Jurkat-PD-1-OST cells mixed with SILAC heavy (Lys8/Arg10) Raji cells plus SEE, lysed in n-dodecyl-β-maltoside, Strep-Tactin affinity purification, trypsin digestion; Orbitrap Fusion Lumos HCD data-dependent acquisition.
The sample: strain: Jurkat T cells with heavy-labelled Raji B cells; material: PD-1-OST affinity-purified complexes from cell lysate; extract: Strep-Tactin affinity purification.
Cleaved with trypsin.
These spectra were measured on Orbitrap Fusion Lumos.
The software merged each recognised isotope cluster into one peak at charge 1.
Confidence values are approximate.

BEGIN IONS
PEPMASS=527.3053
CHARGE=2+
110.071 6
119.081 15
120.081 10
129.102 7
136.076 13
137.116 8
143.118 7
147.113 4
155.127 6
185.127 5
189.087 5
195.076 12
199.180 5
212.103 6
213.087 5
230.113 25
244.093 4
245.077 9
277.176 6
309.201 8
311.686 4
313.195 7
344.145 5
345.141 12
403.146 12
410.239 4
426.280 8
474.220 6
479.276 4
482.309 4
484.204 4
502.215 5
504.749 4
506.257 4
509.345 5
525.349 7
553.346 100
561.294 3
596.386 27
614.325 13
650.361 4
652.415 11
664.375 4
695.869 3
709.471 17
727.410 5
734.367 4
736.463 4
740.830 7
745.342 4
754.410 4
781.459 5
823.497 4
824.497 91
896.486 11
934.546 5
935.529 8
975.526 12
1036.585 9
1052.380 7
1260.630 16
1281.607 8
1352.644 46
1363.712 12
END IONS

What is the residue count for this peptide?
It has 10 residues.

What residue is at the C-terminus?
K = lysine.

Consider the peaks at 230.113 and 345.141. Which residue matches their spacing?
The separation is 115.028, consistent with aspartate (D) at residue mass 115.027.

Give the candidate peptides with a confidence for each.
TQDIAVISAK(+8)
Chance of being right: 0.99
Could also be: n/a

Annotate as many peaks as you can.
824.497 is y8, 596.386 is y6, 230.113 is b2, 709.471 is y7, 345.141 is b3, 426.280 is y4, 137.116 is y1-H2O, 935.529 is y9-NH3, 525.349 is y5, 313.195 is y3, 212.103 is b2-H2O, 155.127 is y1, 213.087 is b2-NH3, 934.546 is y9-H2O

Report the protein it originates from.
Conserved oligomeric Golgi complex subunit 7 (COG7, P83436), residues 144 to 153.

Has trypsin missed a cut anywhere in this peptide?
None were missed.

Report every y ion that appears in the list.
y1, y3, y4, y5, y6, y7 and y8.